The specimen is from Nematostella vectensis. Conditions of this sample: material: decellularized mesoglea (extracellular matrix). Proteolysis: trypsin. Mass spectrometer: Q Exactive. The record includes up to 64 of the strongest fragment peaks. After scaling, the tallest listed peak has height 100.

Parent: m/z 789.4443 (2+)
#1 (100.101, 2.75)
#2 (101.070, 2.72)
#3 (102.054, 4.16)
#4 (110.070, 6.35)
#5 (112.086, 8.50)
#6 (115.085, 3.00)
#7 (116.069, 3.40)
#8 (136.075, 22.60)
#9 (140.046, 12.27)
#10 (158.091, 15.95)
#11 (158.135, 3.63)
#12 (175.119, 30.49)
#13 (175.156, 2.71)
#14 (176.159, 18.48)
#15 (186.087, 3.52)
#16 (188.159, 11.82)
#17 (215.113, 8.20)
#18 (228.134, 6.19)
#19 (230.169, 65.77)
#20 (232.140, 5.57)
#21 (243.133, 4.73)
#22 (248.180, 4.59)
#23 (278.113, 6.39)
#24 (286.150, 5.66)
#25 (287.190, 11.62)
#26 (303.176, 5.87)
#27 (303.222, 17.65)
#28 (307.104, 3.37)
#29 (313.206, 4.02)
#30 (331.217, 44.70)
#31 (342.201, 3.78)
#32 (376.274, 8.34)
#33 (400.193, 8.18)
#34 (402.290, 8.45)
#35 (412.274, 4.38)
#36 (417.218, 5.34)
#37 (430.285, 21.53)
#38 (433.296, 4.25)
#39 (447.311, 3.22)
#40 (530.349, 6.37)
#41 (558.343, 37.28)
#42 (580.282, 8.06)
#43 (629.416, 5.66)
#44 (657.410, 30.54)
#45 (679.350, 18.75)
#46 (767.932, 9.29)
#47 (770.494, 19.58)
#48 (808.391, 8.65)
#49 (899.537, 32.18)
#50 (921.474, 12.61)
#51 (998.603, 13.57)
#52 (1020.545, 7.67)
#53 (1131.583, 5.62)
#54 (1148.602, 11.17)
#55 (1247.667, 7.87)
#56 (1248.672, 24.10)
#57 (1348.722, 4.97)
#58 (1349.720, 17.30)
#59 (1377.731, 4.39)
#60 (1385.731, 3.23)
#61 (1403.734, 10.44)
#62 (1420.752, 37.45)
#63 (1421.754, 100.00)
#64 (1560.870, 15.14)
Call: (tmt)-TVQVLEVYNAGR, very high, 99%
Intensity explained: 62%
Cleavages seen: 11 of 11
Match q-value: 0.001
Protein match: Complement component C3 (NvC3-1, B9X080)
Species: Nematostella vectensis
Neutral mass: 1576.874 Da
Specificity: one end was not made by the enzyme
Residues whose order the peaks leave open: none
Interpreted peaks:
m/z 175.119: y1
m/z 232.140: y2
m/z 303.176: y3
m/z 417.218: y4
m/z 580.282: y5
m/z 679.350: y6
m/z 808.391: y7
m/z 921.474: y8
m/z 1020.545: y9
m/z 1148.602: y10
m/z 1247.667: y11
m/z 331.217: b1
m/z 430.285: b2
m/z 558.343: b3
m/z 657.410: b4
m/z 770.494: b5
m/z 899.537: b6
m/z 998.603: b7
m/z 158.091: y1-NH3
m/z 215.113: y2-NH3
m/z 286.150: y3-NH3
m/z 400.193: y4-NH3
m/z 1131.583: y10-NH3
m/z 412.274: b2-H2O
m/z 303.222: a1
m/z 402.290: a2
m/z 530.349: a3
m/z 629.416: a4
m/z 186.087: int(NA)
m/z 228.134: int(VQ)
m/z 243.133: int(LE)
m/z 278.113: int(YN)
m/z 342.201: int(VLE)
m/z 101.070: Imm-Q
m/z 102.054: Imm-E
m/z 112.086: Imm-R-NH3
m/z 136.075: Imm-Y
m/z 230.169: tag ion